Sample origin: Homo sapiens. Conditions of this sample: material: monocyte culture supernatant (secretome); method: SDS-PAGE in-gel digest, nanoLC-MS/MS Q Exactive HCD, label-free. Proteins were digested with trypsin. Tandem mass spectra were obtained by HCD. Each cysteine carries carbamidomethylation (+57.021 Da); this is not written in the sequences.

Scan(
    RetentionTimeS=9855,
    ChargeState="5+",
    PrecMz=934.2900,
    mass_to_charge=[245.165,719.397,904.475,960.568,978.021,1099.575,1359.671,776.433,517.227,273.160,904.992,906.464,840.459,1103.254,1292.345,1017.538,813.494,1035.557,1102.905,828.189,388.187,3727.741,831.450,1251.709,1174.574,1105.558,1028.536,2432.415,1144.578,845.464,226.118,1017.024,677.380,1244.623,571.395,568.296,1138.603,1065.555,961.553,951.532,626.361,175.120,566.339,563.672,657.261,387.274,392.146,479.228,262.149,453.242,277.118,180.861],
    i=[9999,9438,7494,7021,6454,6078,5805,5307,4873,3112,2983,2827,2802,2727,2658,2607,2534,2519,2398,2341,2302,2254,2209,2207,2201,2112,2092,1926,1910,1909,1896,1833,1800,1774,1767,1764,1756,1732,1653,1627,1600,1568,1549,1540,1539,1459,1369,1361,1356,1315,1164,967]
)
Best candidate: [+42.0106]-VFDEFKPLVEEPQNLIKQNCELFEQLGEYKFQNALLVR [60%]
Measured neutral mass: 4666.414 Da
Matched peaks:
- 175.12: y1
- 387.27: y3
- 392.15: internal FDE
- 453.24: internal PQNL
- 568.30: internal PLVEE
- 571.40: y5
- 626.36: y10^2
- 719.40: y12^2
- 813.49: y7
- 831.45: y14-NH3^2
- 904.48: y15^2
- 960.57: y8
- 978.02: y16^2
- 1099.58: b9-H2O
- 1251.71: y10